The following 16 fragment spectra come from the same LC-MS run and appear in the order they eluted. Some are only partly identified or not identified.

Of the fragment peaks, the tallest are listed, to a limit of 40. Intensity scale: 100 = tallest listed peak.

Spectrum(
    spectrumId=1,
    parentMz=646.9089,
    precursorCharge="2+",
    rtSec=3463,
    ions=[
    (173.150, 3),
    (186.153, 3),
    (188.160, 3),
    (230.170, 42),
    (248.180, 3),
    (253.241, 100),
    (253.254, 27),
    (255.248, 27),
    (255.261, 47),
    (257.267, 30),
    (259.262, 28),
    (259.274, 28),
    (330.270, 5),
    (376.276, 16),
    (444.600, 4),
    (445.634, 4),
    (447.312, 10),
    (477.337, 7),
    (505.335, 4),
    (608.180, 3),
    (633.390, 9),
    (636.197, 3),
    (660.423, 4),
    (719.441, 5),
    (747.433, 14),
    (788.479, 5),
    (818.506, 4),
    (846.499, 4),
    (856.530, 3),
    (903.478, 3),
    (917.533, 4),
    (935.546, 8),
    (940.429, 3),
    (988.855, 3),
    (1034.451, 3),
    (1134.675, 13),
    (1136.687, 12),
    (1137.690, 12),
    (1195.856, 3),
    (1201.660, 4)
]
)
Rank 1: K(tmt)FQNVAK(tmt) [moderate]; else (tmt)-KFQNVAK(tmt) [very low]
Same sequence; the site is what is uncertain.
Precursor neutral mass: 1291.803 Da
Assignments (best match):
230.170 → whole tag
330.270 → a1
376.276 → y1
447.312 → y2
477.337 → a2
505.335 → b2
633.390 → b3
660.423 → y4
719.441 → a4
747.433 → b4
788.479 → y5
818.506 → a5
846.499 → b5
917.533 → b6
935.546 → y6

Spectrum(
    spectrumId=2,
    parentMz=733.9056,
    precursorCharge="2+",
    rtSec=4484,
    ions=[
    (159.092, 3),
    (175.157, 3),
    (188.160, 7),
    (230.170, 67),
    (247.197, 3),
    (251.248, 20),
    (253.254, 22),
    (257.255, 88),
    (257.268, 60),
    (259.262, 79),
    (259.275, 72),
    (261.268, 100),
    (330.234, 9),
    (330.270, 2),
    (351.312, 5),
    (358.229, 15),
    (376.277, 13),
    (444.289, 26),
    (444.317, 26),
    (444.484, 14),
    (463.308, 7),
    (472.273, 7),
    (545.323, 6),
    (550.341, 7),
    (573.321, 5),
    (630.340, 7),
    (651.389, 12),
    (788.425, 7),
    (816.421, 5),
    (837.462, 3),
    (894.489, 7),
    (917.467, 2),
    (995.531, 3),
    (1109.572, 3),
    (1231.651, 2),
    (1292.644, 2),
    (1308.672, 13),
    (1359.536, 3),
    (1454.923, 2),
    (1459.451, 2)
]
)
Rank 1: (tmt)-QNTGWTSSK(tmt) [moderate]
Precursor neutral mass: 1465.797 Da
Assignments:
159.092 → immonium W
230.170 → whole tag
330.234 → a1
358.229 → b1
376.277 → y1
463.308 → y2
472.273 → b2
545.323 → a3
550.341 → y3
573.321 → b3
630.340 → b4
651.389 → y4
788.425 → a5
816.421 → b5
837.462 → y5
894.489 → y6
917.467 → b6
995.531 → y7
1109.572 → y8

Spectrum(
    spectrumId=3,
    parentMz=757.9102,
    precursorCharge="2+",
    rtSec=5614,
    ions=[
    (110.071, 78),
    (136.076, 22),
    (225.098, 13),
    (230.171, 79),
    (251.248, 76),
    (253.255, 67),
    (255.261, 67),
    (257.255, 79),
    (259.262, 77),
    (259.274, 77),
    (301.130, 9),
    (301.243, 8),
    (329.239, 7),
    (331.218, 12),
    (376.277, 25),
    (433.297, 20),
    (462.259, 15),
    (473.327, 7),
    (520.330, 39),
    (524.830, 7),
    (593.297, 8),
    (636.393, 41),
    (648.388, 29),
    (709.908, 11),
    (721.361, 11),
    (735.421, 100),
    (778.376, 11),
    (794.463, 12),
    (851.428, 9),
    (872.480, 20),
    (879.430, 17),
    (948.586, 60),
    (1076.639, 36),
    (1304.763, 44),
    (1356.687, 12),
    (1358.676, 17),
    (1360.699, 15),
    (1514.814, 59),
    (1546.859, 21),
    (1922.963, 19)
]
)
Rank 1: (tmt)-TMMQGTPYK(tmt) [high]
Modified residues: a TMT 6/10/11-plex tag on the N-terminus and a TMT 6/10/11-plex tag on K9
Precursor mass error: +1.3 ppm
Matched intensity: 24%
Precursor neutral mass: 1513.806 Da
Order not shown by the fragments: P7-Y8
Assignments:
136.076 → immonium Y
230.171 → whole tag
331.218 → b1
376.277 → y1
462.259 → b2
593.297 → b3
636.393 → y3
721.361 → b4
778.376 → b5
794.463 → y5
851.428 → a6
879.430 → b6
1514.814 → prec

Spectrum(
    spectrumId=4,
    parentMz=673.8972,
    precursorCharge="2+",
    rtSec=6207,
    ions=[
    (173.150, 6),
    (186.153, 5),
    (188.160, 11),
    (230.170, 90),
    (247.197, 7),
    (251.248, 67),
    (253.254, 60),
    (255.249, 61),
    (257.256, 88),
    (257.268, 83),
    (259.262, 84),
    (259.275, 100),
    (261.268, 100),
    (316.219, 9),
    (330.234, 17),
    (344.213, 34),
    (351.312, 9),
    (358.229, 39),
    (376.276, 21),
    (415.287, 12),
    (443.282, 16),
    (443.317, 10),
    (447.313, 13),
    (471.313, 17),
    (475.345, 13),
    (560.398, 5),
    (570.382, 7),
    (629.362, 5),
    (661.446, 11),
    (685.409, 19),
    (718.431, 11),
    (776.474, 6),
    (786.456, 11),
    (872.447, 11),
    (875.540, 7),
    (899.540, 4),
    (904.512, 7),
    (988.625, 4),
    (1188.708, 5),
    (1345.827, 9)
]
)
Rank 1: (tmt)-NVWGAN(deam)VK(tmt) [moderate]
Precursor neutral mass: 1345.780 Da
Assignments:
230.170 → whole tag
316.219 → a1
344.213 → b1
376.276 → y1
415.287 → a2
443.282 → b2
475.345 → y2
629.362 → b3
718.431 → y5
872.447 → b6
904.512 → y6

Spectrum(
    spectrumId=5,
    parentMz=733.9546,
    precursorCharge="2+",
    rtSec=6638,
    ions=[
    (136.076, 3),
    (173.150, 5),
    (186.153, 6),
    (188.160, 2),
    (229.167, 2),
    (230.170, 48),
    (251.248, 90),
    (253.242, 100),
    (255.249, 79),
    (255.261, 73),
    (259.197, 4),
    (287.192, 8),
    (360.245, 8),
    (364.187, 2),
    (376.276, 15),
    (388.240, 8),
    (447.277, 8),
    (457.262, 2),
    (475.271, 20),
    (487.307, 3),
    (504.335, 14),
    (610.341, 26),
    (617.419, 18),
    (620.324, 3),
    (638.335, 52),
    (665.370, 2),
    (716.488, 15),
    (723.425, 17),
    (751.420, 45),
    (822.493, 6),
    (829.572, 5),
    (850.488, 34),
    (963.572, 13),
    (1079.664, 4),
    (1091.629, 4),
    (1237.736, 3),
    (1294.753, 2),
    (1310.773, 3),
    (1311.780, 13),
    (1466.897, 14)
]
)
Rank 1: (tmt)-GTSYIVLQK(tmt) [moderate]
Precursor neutral mass: 1465.895 Da
Assignments:
136.076 → immonium Y
230.170 → whole tag
259.197 → a1
287.192 → b1
360.245 → a2
364.187 → int(SYI)
376.276 → y1
388.240 → b2
447.277 → a3
457.262 → b3-H2O
475.271 → b3
487.307 → y2-NH3
504.335 → y2
610.341 → a4
617.419 → y3
620.324 → b4-H2O
638.335 → b4
716.488 → y4
723.425 → a5
751.420 → b5
822.493 → a6
829.572 → y5
850.488 → b6
963.572 → b7
1079.664 → y7
1091.629 → b8
1466.897 → prec

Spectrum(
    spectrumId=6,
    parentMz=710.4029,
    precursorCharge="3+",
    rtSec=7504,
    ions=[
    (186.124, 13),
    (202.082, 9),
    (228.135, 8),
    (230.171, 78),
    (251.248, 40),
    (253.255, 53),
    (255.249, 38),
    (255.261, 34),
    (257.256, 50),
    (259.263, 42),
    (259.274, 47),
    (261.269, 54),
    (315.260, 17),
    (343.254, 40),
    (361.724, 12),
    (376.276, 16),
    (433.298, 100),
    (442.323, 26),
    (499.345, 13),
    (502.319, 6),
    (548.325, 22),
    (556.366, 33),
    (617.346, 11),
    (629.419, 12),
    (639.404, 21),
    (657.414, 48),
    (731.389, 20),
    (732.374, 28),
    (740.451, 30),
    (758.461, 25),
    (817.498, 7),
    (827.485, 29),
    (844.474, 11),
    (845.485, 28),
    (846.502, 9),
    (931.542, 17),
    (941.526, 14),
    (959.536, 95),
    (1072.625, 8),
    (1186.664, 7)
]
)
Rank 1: (tmt)-IVGGTTSNINVLNSN(-nh3)GK(tmt) [low]; else (tmt)-IVGGTTSNINVLN(-nh3)SNGK(tmt) [very low]
Same sequence; the site is what is uncertain.
Precursor neutral mass: 2128.187 Da
Assignments (best match):
202.082 → int(SN)
228.135 → int(NI)
230.171 → whole tag
315.260 → a1
343.254 → b1
376.276 → y1
433.298 → y2
442.323 → b2
499.345 → b3
556.366 → b4
617.346 → y4
629.419 → a5
639.404 → b5-H2O
657.414 → b5
731.389 → y5
740.451 → b6-H2O
758.461 → b6
827.485 → b7-H2O
844.474 → y6
931.542 → a8
941.526 → b8-H2O
959.536 → b8
1072.625 → b9
1186.664 → b10

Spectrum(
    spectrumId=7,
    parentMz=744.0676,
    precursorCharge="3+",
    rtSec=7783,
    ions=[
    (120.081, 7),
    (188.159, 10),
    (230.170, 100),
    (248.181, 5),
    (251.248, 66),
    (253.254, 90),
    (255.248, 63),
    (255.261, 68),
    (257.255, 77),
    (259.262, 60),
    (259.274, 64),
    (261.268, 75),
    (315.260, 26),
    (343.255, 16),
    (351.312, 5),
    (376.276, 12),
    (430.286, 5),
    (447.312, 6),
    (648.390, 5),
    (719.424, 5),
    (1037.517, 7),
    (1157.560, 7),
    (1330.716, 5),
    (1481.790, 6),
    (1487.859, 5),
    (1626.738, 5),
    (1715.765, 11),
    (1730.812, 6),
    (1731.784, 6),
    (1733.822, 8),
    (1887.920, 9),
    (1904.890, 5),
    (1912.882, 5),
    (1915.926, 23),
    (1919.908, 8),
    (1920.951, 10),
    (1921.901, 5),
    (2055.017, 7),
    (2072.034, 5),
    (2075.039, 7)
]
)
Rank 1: (tmt)-ISQNGAESFINVANSAK(tmt) with a sodium ion in place of a proton (+21.982 Da) (unlocalised) [low]
Precursor neutral mass: 2229.181 Da
Assignments:
120.081 → immonium F
230.170 → whole tag
315.260 → a1
343.255 → b1
376.276 → y1
430.286 → b2
447.312 → y2
648.390 → y4
719.424 → y5

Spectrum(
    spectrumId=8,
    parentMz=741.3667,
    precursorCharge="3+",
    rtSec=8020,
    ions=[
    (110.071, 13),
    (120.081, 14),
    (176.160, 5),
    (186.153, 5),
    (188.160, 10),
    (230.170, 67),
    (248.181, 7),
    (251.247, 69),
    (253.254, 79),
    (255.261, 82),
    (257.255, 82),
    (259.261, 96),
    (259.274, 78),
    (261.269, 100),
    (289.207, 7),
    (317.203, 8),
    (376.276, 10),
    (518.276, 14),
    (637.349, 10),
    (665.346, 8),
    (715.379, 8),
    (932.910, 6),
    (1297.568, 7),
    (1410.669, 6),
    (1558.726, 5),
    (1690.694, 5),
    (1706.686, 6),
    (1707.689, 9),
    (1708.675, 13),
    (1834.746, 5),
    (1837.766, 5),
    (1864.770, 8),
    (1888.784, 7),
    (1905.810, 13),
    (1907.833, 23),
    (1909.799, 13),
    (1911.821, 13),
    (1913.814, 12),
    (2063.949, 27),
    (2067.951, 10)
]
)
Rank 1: (tmt)-SSNFFLTYSC(cam)SATEK(tmt) plus a sodium ion in place of a proton (+21.982 Da), site not determined [low]
Precursor neutral mass: 2221.078 Da
Assignments:
120.081 → immonium F
230.170 → whole tag
289.207 → a1
317.203 → b1
376.276 → y1
518.276 → b3
637.349 → a4
665.346 → b4
1410.669 → y10

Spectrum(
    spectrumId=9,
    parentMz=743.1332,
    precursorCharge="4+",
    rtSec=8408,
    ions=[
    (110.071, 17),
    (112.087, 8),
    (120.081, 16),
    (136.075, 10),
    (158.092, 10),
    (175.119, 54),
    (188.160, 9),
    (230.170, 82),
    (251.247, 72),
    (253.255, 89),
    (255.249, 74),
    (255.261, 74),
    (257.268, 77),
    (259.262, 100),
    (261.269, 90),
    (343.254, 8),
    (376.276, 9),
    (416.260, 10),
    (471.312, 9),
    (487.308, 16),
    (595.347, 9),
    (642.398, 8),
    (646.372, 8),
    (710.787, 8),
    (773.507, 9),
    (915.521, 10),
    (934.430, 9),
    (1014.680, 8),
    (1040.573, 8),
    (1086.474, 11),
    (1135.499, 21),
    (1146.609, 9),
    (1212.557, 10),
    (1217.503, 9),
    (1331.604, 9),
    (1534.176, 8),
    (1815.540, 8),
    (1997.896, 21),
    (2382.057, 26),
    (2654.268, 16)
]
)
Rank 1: (tmt)-K(tmt)LGTDESTFNAIMASQSYEQLR, carrying a sodium ion in place of a proton (+21.982 Da) at an undetermined site [low]
Precursor neutral mass: 2968.504 Da
Assignments:
112.087 → immonium R-NH3
120.081 → immonium F
136.075 → immonium Y
158.092 → y1-NH3
175.119 → y1
230.170 → whole tag
416.260 → y3
487.308 → b5++
595.347 → b7++
934.430 → y16++
1086.474 → y9-NH3
1135.499 → y20++
1217.503 → y10-NH3

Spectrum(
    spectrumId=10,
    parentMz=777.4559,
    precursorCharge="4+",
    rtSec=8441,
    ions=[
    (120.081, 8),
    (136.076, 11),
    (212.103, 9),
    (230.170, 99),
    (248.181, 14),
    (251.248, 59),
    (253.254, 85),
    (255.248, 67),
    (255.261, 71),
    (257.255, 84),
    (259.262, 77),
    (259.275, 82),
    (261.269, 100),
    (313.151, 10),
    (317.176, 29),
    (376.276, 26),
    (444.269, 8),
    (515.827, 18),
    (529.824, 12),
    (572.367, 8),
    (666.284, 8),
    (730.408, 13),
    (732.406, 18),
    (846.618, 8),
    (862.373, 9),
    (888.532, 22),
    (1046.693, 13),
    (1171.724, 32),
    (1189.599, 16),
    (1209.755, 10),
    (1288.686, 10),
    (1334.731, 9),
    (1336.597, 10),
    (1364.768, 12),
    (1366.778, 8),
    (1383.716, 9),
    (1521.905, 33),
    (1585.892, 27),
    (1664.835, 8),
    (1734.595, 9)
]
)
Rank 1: (tmt)-K(tmt)WN(deam)GLLIEGDPTNYAELK(tmt)K(tmt) [high]
Modified residues: a TMT 6/10/11-plex tag on the N-terminus, a TMT 6/10/11-plex tag on K1, deamidation on N3, a TMT 6/10/11-plex tag on K18 and a TMT 6/10/11-plex tag on K19
Precursor mass error: +1.9 ppm
Matched intensity: 25%
Taxon: Mytilus galloprovincialis
Precursor neutral mass: 3105.794 Da
Order not shown by the fragments: K1-N3, G4-L5, I7-D10, P11-N13, A15-E16, L17-K18
Assignments:
136.076 → immonium Y
230.170 → whole tag
376.276 → y1
529.824 → b5++
846.618 → y3
888.532 → b3
1046.693 → y5
1171.724 → b6
1209.755 → y6
1521.905 → y9
1585.892 → b10

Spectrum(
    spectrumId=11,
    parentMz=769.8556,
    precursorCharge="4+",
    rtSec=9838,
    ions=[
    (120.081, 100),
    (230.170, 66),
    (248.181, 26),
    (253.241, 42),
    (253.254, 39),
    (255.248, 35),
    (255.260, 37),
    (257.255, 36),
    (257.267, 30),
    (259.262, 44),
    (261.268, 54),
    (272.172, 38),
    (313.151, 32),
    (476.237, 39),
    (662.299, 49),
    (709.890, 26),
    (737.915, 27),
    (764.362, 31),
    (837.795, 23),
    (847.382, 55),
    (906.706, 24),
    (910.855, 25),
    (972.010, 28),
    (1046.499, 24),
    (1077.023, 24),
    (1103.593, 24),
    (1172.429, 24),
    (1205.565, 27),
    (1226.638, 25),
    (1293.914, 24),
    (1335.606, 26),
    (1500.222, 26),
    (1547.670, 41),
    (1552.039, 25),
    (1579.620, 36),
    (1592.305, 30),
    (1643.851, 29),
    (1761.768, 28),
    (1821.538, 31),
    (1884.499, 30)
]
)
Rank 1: (tmt)-MN(deam)GEANFISSFTPDMSASFEHSGNLR [low]
Precursor neutral mass: 3075.393 Da
Assignments:
120.081 → immonium F
230.170 → whole tag
476.237 → b2
662.299 → b4
847.382 → b6
1046.499 → y9
1335.606 → y12

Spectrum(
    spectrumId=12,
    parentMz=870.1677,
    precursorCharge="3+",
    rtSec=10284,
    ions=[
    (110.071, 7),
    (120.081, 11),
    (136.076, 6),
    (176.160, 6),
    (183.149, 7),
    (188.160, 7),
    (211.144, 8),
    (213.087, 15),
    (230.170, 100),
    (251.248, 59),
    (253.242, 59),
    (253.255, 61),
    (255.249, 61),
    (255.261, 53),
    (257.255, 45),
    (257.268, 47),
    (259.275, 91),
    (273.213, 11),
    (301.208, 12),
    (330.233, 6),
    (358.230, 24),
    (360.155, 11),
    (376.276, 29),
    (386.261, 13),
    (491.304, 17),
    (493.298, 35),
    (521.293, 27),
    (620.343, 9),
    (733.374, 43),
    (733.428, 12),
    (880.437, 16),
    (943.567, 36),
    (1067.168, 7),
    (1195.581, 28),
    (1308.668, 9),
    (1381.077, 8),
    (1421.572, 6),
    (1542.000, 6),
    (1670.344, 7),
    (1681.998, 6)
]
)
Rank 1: (tmt)-AGYPDFISDIK(tmt)PILEDK(tmt) [very high]
Modified residues: a TMT 6/10/11-plex tag on the N-terminus, a TMT 6/10/11-plex tag on K11 and a TMT 6/10/11-plex tag on K17
Precursor mass error: +1.7 ppm
Matched intensity: 43%
Taxon: Mytilus galloprovincialis
Precursor neutral mass: 2607.481 Da
Order not shown by the fragments: P4-D5, I7-D9, P12-I13
Assignments:
120.081 → immonium F
136.076 → immonium Y
230.170 → whole tag
273.213 → a1
301.208 → b1
330.233 → a2
358.230 → b2
360.155 → int(PDF)
376.276 → y1
491.304 → y2
493.298 → a3
521.293 → b3
620.343 → y3
733.374 → b5
733.428 → y4
880.437 → b6
943.567 → y6
1195.581 → b9
1308.668 → b10

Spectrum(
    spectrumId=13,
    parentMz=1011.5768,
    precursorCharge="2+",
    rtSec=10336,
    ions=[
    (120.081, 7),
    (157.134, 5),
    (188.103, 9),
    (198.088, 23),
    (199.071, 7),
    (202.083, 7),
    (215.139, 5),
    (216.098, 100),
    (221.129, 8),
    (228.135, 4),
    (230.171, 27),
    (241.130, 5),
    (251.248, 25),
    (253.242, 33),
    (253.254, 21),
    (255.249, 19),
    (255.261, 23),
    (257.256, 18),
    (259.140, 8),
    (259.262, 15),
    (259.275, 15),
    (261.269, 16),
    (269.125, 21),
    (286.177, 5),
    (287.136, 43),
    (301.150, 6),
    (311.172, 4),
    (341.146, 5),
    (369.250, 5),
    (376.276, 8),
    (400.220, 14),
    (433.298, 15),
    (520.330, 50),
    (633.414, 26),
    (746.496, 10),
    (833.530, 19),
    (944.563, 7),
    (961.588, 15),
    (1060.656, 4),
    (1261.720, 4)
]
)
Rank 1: NTALLTFSNVQSLISGK(tmt) [very high]
Modified residues: a TMT 6/10/11-plex tag on K17
Precursor mass error: +1.5 ppm
Matched intensity: 67%
Taxon: Mytilus galloprovincialis
Precursor neutral mass: 2021.139 Da
Order not shown by the fragments: N1-T2, L5-N9
Assignments:
120.081 → immonium F
188.103 → a2
198.088 → b2-H2O
199.071 → b2-NH3
202.083 → int(SN)
215.139 → int(LT)
216.098 → b2
228.135 → int(VQ)
230.171 → whole tag
259.140 → a3
269.125 → b3-H2O
286.177 → int(TAL)
287.136 → b3
301.150 → int(SNV)
376.276 → y1
400.220 → b4
433.298 → y2
520.330 → y3
633.414 → y4
746.496 → y5
833.530 → y6
944.563 → y7-NH3
961.588 → y7
1060.656 → y8

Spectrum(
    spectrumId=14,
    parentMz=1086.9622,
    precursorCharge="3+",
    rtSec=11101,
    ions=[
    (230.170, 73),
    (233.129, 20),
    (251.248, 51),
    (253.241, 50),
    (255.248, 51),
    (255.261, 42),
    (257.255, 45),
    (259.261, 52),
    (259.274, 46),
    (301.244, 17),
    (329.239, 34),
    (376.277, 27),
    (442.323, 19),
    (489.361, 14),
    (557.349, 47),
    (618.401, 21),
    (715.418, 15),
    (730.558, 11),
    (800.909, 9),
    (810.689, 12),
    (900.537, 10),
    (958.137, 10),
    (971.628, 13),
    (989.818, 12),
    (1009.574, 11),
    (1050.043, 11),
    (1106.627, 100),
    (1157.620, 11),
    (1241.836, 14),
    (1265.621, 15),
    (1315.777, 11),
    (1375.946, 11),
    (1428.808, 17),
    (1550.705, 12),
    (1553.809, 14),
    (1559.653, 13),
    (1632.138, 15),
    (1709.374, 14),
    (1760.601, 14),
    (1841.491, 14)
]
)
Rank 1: (tmt)-VIN(deam)GK(tmt)PSMAAIGDLQVVPYLDELK(tmt) [high]
Modified residues: a TMT 6/10/11-plex tag on the N-terminus, deamidation on N3, a TMT 6/10/11-plex tag on K5 and a TMT 6/10/11-plex tag on K24
Precursor mass error: +2.9 ppm
Matched intensity: 39%
Precursor neutral mass: 3257.865 Da
Order not shown by the fragments: G4-K5, P6-V17, Y19-D21
Assignments:
230.170 → whole tag
301.244 → a1
329.239 → b1
376.277 → y1
442.323 → b2
489.361 → y2
557.349 → b3
618.401 → y3
715.418 → y4-H2O
971.628 → b5
1009.574 → y6
1106.627 → y7

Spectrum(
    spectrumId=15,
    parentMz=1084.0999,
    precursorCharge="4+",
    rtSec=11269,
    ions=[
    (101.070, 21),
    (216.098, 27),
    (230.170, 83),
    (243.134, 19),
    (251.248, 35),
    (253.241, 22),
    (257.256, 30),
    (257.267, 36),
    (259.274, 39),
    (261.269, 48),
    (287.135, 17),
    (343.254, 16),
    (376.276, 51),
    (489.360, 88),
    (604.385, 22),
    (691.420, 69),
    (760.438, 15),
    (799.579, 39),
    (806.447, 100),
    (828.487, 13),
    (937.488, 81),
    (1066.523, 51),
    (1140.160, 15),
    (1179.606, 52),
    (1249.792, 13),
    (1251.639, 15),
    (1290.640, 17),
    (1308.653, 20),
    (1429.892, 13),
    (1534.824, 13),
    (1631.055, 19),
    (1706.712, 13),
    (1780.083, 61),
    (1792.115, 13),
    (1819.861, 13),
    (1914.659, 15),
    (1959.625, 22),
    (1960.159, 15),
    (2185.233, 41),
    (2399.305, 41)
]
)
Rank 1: (tmt)-IVK(tmt)PQGEK(tmt)PDEFEQSISQALLELEMN(deam)SDLK(tmt) [high]
Modified residues: a TMT 6/10/11-plex tag on the N-terminus, a TMT 6/10/11-plex tag on K3, a TMT 6/10/11-plex tag on K8, deamidation on N26 and a TMT 6/10/11-plex tag on K30
Precursor mass error: +2.7 ppm
Matched intensity: 67%
Taxon: Mytilus galloprovincialis
Precursor neutral mass: 4332.370 Da
Order not shown by the fragments: V2-K3, P4-D10, E11-E13, Q14-A19
Assignments:
101.070 → immonium Q
216.098 → int(QS)
230.170 → whole tag
243.134 → int(LE)
287.135 → int(SQA)
343.254 → b1
376.276 → y1
489.360 → y2
604.385 → y3
691.420 → y4
799.579 → b3
806.447 → y5
937.488 → y6
1066.523 → y7
1179.606 → y8
1290.640 → y9-H2O
1308.653 → y9
1534.824 → y11
1780.083 → b10
2185.233 → b13

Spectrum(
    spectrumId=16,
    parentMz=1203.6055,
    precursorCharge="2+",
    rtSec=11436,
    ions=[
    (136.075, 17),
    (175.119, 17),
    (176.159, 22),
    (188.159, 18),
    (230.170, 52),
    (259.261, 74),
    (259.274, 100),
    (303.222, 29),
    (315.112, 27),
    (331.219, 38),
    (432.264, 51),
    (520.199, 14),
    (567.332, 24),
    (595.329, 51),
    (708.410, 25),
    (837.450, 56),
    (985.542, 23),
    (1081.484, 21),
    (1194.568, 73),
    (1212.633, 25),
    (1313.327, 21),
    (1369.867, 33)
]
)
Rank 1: (tmt)-TTYIEFIDLPGC(cam)WSYVGR [high]
Modified residues: a TMT 6/10/11-plex tag on the N-terminus and carbamidomethylation on C12
Precursor mass error: +1.5 ppm
Matched intensity: 62%
Taxon: Mytilus galloprovincialis
Precursor neutral mass: 2405.196 Da
Order not shown by the fragments: F6-D8, P10-G17
Assignments:
136.075 → immonium Y
175.119 → y1
230.170 → whole tag
303.222 → a1
315.112 → int(PGC(cam))
331.219 → b1
432.264 → b2
567.332 → a3
595.329 → b3
708.410 → b4
837.450 → b5
1081.484 → y9
1194.568 → y10
1212.633 → b8

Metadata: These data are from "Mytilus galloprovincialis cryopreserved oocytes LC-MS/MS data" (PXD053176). This one is from Mytilus galloprovincialis. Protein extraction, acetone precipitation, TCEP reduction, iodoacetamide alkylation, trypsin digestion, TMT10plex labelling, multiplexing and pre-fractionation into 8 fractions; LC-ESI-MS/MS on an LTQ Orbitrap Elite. Conditions of this sample: material: oocytes; multiplexed conditions: seawater control, DMSO 1.5 M, ethylene glycol 1.5 M, each cryoprotectant with flash freezing or monitored slow freezing; fraction: 6. The peptides result from digestion with trypsin. These spectra were measured on LTQ Orbitrap Elite.